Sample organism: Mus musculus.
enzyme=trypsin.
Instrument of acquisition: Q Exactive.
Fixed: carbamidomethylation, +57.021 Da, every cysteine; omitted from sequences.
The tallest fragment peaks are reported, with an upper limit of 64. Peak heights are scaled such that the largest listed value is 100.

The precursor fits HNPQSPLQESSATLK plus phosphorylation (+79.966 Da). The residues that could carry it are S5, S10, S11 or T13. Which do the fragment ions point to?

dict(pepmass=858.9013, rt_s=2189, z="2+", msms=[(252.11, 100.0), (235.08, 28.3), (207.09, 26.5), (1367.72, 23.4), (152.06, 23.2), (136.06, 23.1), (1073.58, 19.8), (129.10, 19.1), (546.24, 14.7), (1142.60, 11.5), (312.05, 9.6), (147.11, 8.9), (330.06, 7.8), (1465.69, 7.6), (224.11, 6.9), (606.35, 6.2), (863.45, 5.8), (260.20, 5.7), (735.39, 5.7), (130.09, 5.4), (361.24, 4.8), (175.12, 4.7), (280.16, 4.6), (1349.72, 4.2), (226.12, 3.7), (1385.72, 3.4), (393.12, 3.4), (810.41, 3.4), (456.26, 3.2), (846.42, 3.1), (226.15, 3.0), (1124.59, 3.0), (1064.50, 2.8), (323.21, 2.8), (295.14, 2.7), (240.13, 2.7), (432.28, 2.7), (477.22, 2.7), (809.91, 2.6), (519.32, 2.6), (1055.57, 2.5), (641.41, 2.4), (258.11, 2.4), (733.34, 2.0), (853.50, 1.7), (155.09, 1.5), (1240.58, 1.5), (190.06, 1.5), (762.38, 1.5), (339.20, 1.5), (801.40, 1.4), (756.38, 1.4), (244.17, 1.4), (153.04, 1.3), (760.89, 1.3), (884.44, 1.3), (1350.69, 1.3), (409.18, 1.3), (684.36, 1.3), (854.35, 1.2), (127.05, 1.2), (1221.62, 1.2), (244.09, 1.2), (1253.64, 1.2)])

ion(s): y6 at 606.35, y8 at 863.45 and y10 at 1073.58 | fits: S5 | does not fit: S10. The modification must be on S5, not on S11, to fit y6 at 606.35, y8 at 863.45 and y10 at 1073.58. The assignment to S5 agrees with y6 at 606.35, y8 at 863.45 and y10 at 1073.58, while the assignment to T13 does not. The site turns out to be S5: HNPQS[Phospho]PLQESSATLK.

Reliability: 0.99
Ion assignments:
mz,ion
252.11,b2
235.08,b2-NH3
1367.72,y13-H3PO4
1073.58,y10
129.10,y1-H2O
546.24,b5-H3PO4
1142.60,y11-H3PO4
147.11,y1
1465.69,y13
224.11,a2
606.35,y6
863.45,y8
260.20,y2
735.39,y7
130.09,y1-NH3
361.24,y3
226.12,int PQ
393.12,int PQS[Phospho]
810.41,precursor-H3PO4^2+i
846.42,y8-NH3
432.28,y4
477.22,b4
809.91,precursor-H3PO4^2
519.32,y5
1055.57,y10-H2O
258.11,int QE
1240.58,y11
339.20,int PLQ
756.38,b7-H3PO4
884.44,b8-H3PO4
684.36,y13-H3PO4^2
854.35,b7